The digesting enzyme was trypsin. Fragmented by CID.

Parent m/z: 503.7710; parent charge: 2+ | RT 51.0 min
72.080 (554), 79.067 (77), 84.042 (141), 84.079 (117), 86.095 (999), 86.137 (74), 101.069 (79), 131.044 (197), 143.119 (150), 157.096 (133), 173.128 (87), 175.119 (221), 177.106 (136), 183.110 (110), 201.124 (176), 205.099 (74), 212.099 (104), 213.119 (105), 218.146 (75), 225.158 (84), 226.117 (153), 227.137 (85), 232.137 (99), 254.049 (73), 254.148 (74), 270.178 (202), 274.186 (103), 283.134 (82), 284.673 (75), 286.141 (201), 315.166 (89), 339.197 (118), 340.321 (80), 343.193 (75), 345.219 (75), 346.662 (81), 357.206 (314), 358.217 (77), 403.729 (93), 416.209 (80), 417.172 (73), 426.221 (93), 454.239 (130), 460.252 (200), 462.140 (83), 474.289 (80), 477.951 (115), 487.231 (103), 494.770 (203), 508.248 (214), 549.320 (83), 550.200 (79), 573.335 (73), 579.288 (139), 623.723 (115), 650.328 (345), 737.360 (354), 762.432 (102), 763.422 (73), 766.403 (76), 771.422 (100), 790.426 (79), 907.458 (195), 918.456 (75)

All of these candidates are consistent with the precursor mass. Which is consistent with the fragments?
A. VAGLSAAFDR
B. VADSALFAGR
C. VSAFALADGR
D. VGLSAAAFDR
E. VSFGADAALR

It's D: VGLSAAAFDR.

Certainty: high
Peaks accounted for: 86.095 = imm(L/I) | 72.080 = imm(V) | 737.360 = y7 | 650.328 = y6 | 175.119 = y1 | 508.248 = y4 | 494.770 = p-H2O++ | 270.178 = b3 | 907.458 = y9 | 201.124 = internal LS | 579.288 = y5 | 157.096 = b2 | 454.239 = y9++ | 339.197 = b4-H2O | 173.128 = internal LS-CO